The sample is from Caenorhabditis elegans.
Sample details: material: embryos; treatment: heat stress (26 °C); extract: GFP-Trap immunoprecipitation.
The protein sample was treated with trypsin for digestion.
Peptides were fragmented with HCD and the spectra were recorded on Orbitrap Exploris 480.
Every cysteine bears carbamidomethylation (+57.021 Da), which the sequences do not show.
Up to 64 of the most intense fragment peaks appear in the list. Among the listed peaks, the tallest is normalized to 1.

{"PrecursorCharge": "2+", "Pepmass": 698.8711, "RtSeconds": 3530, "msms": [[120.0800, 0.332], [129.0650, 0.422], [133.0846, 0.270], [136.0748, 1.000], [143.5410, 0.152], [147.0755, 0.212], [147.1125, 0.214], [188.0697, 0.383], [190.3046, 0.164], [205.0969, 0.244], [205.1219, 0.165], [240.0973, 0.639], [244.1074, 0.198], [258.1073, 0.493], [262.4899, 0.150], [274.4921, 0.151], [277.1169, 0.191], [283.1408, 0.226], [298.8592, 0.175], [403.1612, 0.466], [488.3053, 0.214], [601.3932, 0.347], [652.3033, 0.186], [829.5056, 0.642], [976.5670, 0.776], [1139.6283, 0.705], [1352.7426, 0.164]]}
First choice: EQYFEVLEVLK
Est. probability: 99%
Next best: none
Theoretical neutral mass: 1395.7286 Da; Order taken from the database: E1-Q2, E5-V6, E8-L10
Labelled peaks:
120.0800,imm(F)
136.0748,imm(Y)
147.1125,y1
240.0973,b2-H2O
258.1073,b2
277.1169,internal-FE
403.1612,b3-H2O
488.3053,y4
601.3932,y5
829.5056,y7
976.5670,y8
1139.6283,y9